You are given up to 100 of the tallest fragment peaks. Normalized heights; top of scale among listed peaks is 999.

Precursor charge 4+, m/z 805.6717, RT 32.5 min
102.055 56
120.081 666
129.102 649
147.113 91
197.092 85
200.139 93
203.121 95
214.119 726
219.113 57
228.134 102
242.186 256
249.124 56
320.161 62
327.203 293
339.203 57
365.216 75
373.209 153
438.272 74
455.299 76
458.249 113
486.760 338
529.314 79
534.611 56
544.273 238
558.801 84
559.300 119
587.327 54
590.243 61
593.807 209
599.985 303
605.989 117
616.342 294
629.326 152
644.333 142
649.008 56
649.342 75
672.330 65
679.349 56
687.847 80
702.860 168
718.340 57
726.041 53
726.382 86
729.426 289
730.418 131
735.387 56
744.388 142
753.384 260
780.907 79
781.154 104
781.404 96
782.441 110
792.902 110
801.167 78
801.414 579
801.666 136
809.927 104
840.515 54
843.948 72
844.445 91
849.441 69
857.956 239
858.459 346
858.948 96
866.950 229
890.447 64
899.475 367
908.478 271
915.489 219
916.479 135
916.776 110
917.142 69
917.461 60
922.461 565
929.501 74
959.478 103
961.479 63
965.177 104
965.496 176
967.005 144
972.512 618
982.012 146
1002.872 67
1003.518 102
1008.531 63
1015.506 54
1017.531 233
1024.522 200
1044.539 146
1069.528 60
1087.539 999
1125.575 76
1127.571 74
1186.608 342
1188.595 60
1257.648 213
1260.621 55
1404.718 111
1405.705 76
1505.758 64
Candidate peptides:
- VNLKPTEFDKDSINITFAVDGGELSRPEK, 0.99
Precursor error: +3.7 ppm
Intensity explained: 82%
Species: Akkermansia muciniphila
Precursor neutral mass: 3218.658 Da
Peak labels: 1087.539 = y10, 214.119 = b2, 120.081 = Imm-F, 129.102 = y1-H2O, 972.512 = y9, 801.414 = b14++, 922.461 = y25+++, 899.475 = b16-H2O++, 858.459 = b15++ 13C, 1186.608 = y11, 486.760 = y9++, 616.342 = y5, 327.203 = b3, 729.426 = y6, 908.478 = b16++, 753.384 = y14++, 242.186 = internal LK, 857.956 = b15++, 544.273 = y10++, 1017.531 = b18++, 866.950 = y16++, 915.489 = y8, 1257.648 = y12, 593.807 = y11++, 1024.522 = y19++, 702.860 = y13++, 373.209 = y3, 629.326 = y12++, 982.012 = b17++, 1044.539 = b9, 967.005 = y18++, 644.333 = b11++, 744.388 = b13++, 605.989 = b16+++, 458.249 = y8++, 1404.718 = y13, 792.902 = b14-NH3++, 782.441 = b7, 781.154 = y28++++ 13C, 809.927 = y15++, 228.134 = internal NL, 781.404 = y28++++ 13C2, 200.139 = internal NL-CO, 147.113 = y1, 726.382 = y20+++ 13C, 197.092 = b2-NH3, 687.847 = b12++, 529.314 = y4, 780.907 = y28++++, 801.167 = p-H2O++++, 455.299 = b4, 365.216 = y6++, 438.272 = b4-NH3, 849.441 = b15-NH3++, 1505.758 = y14, 1008.531 = b18-H2O++, 320.161 = internal TFA, 590.243 = internal PTEFD, 1069.528 = y10-H2O, 718.340 = internal PTEFDK, 219.113 = internal FA, 534.611 = b14+++, 102.055 = Imm-E, 249.124 = internal TF, 735.387 = b13-H2O++, 1015.506 = y19-H2O++, 726.041 = y20+++

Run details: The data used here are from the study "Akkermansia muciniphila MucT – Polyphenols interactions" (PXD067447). The sample was obtained from Akkermansia muciniphila ATCC BAA-835. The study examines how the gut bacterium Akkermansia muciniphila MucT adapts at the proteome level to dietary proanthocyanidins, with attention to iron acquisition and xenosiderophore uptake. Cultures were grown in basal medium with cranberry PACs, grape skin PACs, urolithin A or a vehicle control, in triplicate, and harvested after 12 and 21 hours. Sample details: strain: MucT (ATCC BAA-835); material: cells; medium: basal medium; treatment: vehicle control; time: 21 h. The enzyme used for digestion was trypsin. Precursors were fragmented using HCD; instrument: Orbitrap Exploris 480.